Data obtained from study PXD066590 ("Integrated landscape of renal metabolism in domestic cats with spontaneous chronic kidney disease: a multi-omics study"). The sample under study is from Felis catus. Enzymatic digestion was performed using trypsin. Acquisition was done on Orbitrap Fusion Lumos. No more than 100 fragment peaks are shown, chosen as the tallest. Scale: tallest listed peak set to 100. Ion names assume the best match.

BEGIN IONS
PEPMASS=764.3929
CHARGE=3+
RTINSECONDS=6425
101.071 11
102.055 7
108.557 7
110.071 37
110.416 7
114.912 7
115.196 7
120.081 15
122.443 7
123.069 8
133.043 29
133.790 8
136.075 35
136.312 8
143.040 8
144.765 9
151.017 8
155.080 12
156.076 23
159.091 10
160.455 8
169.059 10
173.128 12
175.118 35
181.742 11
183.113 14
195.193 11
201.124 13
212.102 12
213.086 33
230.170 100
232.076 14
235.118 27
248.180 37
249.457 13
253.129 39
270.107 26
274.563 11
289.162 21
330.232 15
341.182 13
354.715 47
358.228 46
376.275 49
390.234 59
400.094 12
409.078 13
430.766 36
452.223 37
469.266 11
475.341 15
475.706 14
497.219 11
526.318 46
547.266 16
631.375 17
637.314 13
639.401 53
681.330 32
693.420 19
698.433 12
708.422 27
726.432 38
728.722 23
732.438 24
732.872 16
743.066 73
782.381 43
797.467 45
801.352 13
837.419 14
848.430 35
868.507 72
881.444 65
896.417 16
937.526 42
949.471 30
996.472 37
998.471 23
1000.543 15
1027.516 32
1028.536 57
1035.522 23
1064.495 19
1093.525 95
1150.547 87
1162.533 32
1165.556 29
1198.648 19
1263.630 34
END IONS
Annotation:
y(1) 175.118
y(3) 289.162
y(4) 452.223
y(6) 681.330
y(7) 782.381
y(8) 881.444
y(9) 996.472
y(10) 1093.525
y(10)^2 547.266
y(11) 1150.547
y(12) 1263.630
b(1) 358.228
b(3) 526.318
b(4) 639.401
b(5) 726.432
b(6) 797.467
b(7) 868.507
b(8) 1028.536
b(10) 1198.648
b(5)-18 708.422
a(1) 330.232
a(5) 698.433
a(8) 1000.543
int GP 155.080
int LS-28 173.128
int LS-18 183.113
int LS 201.124
int PD 213.086
int AC[Carbamidomethyl] 232.076
int GPD 270.107
imm. Q 101.071
imm. C(cam) 133.043
imm. Y 136.075
tag ion 230.170
Putative peptide: [TMT6plex]-QPALSAAC[Carbamidomethyl]LGPDVTTQYGGR (confidence 99%)
Modifications: a TMT 6/10/11-plex tag on the N-terminus and carbamidomethylation on C8
Formula: C95[13C]4H160N27[15N]O32S
Monoisotopic mass: 2290.1579 Da
Error: -0.4 ppm
Explained intensity: 52%
Backbone bonds with an ion: 16 of 19
Measured neutral mass: 2290.157 Da